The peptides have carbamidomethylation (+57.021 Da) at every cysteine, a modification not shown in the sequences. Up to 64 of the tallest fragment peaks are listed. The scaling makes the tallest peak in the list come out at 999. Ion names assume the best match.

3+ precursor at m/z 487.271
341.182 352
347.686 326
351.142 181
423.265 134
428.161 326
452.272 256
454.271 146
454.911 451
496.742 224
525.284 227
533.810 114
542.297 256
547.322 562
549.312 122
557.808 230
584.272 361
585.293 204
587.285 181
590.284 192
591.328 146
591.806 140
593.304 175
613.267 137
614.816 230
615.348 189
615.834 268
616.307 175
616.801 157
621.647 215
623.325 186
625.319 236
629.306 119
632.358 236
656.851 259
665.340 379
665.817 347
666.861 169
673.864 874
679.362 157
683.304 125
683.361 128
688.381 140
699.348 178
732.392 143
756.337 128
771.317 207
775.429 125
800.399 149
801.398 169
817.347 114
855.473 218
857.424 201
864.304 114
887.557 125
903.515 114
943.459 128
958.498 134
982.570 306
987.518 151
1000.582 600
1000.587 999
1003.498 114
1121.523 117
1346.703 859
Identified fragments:
- y5, 547.322
- y8, 903.515
- y8^2, 452.272
- y9, 1000.582
- y11^2, 623.325
- y12, 1346.703
- y12^2, 673.864
- b7, 800.399
- b11^2, 593.304
- y9-H2O, 982.570
- y10-NH3^2, 557.808
- y11-NH3^2, 614.816
- y12-NH3^2, 665.340
- int(PN[+0.9840]K), 341.182
- int(PN[+0.9840]KL), 454.271
Assignment: ITNMPN[+0.9840]KLGTNKK
Estimated confidence: high
Modified residues: deamidation on N6 | Share of listed intensity explained: 35% | Cleavages seen: 7 of 12 | Measured neutral mass: 1458.791 Da

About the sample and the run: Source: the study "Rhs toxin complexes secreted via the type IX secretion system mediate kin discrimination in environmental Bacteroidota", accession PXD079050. Taxonomy: Chryseobacterium nematophagum. Enzyme used for proteolysis: trypsin. MS/MS acquired on timsTOF HT.